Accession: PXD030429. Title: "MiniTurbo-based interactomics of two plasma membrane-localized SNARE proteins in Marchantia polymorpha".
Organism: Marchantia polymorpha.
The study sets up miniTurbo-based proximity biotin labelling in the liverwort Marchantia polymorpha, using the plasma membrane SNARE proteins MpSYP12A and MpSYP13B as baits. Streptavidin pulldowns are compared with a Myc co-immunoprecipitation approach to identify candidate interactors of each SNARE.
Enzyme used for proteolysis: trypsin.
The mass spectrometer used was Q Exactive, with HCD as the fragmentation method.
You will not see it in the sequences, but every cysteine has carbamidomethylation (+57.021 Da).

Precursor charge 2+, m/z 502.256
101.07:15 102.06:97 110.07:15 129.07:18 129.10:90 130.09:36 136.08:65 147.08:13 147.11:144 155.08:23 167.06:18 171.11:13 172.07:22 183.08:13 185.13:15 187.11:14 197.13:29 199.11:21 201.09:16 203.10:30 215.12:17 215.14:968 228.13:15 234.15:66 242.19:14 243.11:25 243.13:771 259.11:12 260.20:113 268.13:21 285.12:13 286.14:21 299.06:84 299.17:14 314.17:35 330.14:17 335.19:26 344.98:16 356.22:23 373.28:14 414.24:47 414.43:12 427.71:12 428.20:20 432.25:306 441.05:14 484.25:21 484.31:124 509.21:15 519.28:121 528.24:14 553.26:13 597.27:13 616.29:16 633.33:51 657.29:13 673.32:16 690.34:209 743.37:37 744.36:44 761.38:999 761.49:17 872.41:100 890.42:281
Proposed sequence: IEAGNSPTSK
Estimated confidence: very strong
Modifications: none; Chemical formula: C41H70N12O17; Monoisotopic mass: 1002.4982 Da; Backbone bonds with an ion: 9 of 9; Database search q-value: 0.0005; Neutral mass: 1002.497 Da
Fragment assignments: 101.07 -> internal AG-28, 102.06 -> imm E, 129.07 -> internal AG, 129.10 -> y1-18, 130.09 -> y1-17, 147.11 -> y1, 171.11 -> internal PT-28, 172.07 -> internal GN, 183.08 -> internal EA-18, 199.11 -> internal PT, 201.09 -> internal EA, 215.14 -> a2, 234.15 -> y2, 243.11 -> internal AGN, 243.13 -> b2, 268.13 -> internal SPT-18, 286.14 -> internal SPT, 314.17 -> b3, 330.14 -> internal AGNS, 335.19 -> y3, 414.24 -> y4-18, 432.25 -> y4, 519.28 -> y5, 633.33 -> y6, 673.32 -> y7-17, 690.34 -> y7, 743.37 -> y8-18, 744.36 -> y8-17, 761.38 -> y8, 872.41 -> y9-18, 890.42 -> y9